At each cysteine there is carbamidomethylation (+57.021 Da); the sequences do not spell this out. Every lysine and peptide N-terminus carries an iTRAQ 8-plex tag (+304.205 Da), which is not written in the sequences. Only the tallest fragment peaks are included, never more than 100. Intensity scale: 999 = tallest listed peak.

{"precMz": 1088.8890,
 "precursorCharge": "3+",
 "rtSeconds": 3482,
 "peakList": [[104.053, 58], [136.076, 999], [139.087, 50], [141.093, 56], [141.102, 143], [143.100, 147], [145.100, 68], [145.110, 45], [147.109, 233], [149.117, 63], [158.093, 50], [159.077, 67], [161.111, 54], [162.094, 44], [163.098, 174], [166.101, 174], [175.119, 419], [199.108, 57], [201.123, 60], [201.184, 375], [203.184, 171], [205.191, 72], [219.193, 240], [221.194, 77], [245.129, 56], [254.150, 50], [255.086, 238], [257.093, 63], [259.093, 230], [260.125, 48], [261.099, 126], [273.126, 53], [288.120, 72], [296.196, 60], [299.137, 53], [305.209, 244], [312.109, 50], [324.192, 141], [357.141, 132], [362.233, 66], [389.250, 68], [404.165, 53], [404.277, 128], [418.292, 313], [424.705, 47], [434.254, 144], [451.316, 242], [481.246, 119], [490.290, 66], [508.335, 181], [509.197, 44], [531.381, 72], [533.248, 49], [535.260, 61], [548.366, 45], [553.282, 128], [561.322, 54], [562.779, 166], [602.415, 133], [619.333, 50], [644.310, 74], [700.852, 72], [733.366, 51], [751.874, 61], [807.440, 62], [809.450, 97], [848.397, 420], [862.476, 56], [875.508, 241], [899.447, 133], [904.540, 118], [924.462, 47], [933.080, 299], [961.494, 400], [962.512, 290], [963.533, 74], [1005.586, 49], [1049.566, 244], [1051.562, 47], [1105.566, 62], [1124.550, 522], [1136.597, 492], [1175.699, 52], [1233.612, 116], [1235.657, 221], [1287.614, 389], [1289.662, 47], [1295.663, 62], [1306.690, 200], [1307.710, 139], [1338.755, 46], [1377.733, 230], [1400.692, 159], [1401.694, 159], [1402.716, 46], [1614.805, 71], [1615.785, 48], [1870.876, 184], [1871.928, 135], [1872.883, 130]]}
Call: EGQNDIYYITGESIAAVSSSPFLETLR (0.99)
Elemental formula: C138[13C]7H226N35[15N]O49
Calculated mass: 3263.6505 Da
Matched intensity: 45%
Bond coverage: 17 of 26
Precursor neutral mass: 3263.645 Da
Fragment assignments:
136.076  Imm-Y
1124.550  b7
1136.597  y10
848.397  b5
175.119  y1
961.494  b6
1287.614  b8
962.512  y8
1049.566  y9
875.508  y7
1377.733  y13
1235.657  y11
1306.690  y12
1870.876  b14-NH3
1401.694  b9 isotope
1400.692  b9
434.254  b1
288.120  int. TGE
389.250  y3
159.077  int. TG
201.123  int. SI
245.129  int. PF
733.366  b4
158.093  y1-NH3
619.333  b3
924.462  y18-NH3 2+
1289.662  y12-NH3

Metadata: The sample is from Prorocentrum donghaiense. Sample conditions: material: cells; medium: K medium in filtered seawater (30 psu); itraq mix: 19, 22, 25 and 28 °C, two biological replicates each. Digested with trypsin. Data were collected with HCD fragmentation on Q Exactive.